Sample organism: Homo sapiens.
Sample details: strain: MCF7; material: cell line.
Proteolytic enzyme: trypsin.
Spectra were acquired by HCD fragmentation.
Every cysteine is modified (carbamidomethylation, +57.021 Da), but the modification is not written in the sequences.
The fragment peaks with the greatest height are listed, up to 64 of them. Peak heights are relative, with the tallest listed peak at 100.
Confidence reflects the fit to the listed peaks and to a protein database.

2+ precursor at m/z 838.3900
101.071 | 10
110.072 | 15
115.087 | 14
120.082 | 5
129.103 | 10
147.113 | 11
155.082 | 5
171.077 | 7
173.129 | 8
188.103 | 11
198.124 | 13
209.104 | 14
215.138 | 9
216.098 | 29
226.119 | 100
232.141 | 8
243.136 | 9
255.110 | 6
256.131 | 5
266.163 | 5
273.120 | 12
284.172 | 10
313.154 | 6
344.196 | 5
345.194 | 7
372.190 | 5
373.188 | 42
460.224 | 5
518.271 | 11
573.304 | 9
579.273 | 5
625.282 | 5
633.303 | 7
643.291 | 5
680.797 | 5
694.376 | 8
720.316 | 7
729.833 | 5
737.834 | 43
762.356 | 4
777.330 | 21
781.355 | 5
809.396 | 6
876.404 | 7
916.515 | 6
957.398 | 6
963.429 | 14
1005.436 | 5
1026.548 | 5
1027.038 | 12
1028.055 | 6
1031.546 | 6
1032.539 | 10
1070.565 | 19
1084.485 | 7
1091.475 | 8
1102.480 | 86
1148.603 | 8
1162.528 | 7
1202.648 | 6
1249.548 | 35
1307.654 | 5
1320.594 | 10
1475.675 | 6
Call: LSPQFPNEEDSFHK at M+1 [0.90]
Molecular formula: C75H107N19O25
Calculated monoisotopic mass: 1673.7686 Da
Peaks accounted for:
101.071  imm Q
110.072  imm H
120.082  imm F
129.103  y1-H2O
147.113  y1
173.129  a2
266.163  y2-H2O
284.172  y2
313.154  int. SPQ
373.188  int. PQF
518.271  y4
573.304  b5
625.282  y10++
633.303  y5
680.797  y11-NH3++
737.834  y12++
781.355  y13++
1005.436  y8
1084.485  y9-H2O
1102.480  y9
1249.548  y10